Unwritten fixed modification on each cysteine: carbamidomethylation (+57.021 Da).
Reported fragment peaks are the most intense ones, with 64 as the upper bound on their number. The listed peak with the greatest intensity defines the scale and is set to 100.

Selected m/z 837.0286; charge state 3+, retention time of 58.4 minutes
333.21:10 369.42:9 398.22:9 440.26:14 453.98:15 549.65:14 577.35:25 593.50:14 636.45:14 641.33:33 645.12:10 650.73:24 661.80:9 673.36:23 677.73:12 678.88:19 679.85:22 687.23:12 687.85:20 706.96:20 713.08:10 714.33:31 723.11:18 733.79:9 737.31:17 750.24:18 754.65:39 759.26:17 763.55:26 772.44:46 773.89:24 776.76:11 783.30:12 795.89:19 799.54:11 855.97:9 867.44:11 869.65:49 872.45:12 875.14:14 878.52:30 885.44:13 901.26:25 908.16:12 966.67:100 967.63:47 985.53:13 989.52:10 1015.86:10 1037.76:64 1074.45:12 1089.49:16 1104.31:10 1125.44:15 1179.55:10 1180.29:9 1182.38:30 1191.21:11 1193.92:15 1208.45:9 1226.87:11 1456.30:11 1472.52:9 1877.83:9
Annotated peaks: 754.65 = y7; 869.65 = y8 +D; 966.67 = y9 +P; 1037.76 = y10 +A; 1193.92 = y12 +GV; 1089.49 = y20^2; 333.21 = b3 +CGD; 577.35 = b5 +DE; 714.33 = b6 +D(na); 1179.55 = b10; 687.23 = b12^2 +HG; 1472.52 = b13 +V; 772.44 = b14^2 +A; 878.52 = b16^2 +PD; 1125.44 = b21^2; 1182.38 = b22^2 +N; 763.55 = b14-18^2; 967.63 = y9 isotope
Top candidate: CGDDEDCFTGHGVAPDIGPIINK and a sodium ion in place of a proton (+21.982 Da), position not fixed by the fragments
Estimated confidence: fairly confident, 90%
Taxon: Sus scrofa

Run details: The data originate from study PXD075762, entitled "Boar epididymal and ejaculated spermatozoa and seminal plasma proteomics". Organism(s): Sus scrofa domesticus. The sample: strain: Pietrain; material: ejaculated spermatozoa; health: mature fertile; fraction: gel band 19; extract: SDS extraction, SDS-PAGE in-gel tryptic digest. Cleavage enzyme: trypsin. Mass spectrometer: LTQ Orbitrap Velos. Fragmentation method: CID. The fragment scans are low resolution (about ±0.5 m/z).